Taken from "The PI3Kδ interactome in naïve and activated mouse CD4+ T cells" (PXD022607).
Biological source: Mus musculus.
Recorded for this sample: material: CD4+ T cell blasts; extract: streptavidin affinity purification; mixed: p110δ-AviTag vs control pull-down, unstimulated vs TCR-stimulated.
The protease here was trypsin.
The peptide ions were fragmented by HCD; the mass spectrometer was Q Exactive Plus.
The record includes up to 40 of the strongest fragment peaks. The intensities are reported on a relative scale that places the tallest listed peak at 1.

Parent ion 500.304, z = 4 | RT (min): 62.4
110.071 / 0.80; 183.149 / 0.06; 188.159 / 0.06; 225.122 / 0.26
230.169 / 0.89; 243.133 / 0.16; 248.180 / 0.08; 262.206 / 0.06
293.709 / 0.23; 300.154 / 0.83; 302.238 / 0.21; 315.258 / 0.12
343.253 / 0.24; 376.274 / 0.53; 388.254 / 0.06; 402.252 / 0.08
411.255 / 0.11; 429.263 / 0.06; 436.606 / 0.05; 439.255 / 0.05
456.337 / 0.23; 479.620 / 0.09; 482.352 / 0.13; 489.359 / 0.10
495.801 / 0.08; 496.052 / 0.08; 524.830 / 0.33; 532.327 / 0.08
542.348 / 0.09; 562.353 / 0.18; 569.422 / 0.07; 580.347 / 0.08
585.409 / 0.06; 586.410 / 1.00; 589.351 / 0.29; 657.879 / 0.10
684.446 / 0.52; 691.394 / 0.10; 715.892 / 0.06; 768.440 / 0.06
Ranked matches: {"[TMT6plex]-IILDHEK[TMT6plex]EWK[TMT6plex]": 0.99}
Modified residues: a TMT 6/10/11-plex tag on the N-terminus, a TMT 6/10/11-plex tag on K7 and a TMT 6/10/11-plex tag on K10 | Share of listed intensity explained: 57% | Backbone bonds with an ion: 9 of 9 | Source protein: Arginine--tRNA ligase, cytoplasmic (Rars1, Q9D0I9) | Position in protein: 564-573 | Stretches of unproven order: none
Assigned peaks: 230.169: cleaved tag, 110.071: imm(H), 376.274: y1, 684.446: b4, 524.830: y4++, 589.351: y5++, 343.253: b1, 456.337: b2, 562.353: y2, 315.258: a1, 411.255: b5++, 657.879: y6++, 691.394: y3, 479.620: b8+++, 495.801: precursor-H2O++++, 580.347: y5-H2O++, 496.052: precursor-NH3++++, 402.252: b5-H2O++, 569.422: b3, 436.606: b7+++